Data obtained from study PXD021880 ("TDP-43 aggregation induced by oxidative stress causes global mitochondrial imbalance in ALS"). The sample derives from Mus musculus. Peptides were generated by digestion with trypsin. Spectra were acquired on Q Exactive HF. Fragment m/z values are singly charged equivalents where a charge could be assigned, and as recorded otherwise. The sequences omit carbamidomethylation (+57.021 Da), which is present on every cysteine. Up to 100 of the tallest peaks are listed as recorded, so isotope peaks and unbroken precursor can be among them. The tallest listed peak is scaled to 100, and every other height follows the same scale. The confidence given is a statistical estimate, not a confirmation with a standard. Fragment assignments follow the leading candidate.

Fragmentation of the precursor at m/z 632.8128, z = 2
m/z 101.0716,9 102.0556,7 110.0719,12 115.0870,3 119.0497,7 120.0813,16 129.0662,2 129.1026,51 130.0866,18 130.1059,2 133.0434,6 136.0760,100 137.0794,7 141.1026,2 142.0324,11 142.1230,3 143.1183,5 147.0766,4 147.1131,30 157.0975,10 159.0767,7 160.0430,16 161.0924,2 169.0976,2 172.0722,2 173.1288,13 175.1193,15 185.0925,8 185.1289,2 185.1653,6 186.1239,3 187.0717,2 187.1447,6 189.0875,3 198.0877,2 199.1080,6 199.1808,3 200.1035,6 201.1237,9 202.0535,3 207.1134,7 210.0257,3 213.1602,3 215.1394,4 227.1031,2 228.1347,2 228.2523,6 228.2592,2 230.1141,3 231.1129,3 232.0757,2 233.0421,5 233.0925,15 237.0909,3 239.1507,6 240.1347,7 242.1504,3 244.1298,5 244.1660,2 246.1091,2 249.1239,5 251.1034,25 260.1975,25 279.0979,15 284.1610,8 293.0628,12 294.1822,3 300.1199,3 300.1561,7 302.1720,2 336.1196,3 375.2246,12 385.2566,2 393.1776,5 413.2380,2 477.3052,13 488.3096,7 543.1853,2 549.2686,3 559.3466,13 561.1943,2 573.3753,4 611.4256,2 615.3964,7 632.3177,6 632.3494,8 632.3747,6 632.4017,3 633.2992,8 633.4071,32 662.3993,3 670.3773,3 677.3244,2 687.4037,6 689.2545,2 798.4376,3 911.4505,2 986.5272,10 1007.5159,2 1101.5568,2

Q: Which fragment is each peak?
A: imm. Q (101.0716), y1-18 (129.1026), y1-17 (130.0866), y1-18+i (130.1059), imm. Y (136.0760), imm. Y+i (137.0794), y1 (147.1131), a2 (251.1034), y2 (260.1975), b2 (279.0979), internal-ALD (300.1561), b3 (336.1196), y3 (375.2246), internal-ALDL (413.2380), y4 (488.3096), y5 (559.3466), b5-17 (561.1943), y6-17 (670.3773), y6 (687.4037), b6-17 (689.2545), y7-17 (798.4376), y9 (986.5272), y10 (1101.5568)

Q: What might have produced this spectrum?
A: YDGNQQALDLK
Confidence in the match: 0.99
Alternatives: none found

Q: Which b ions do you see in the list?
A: b2 and b3.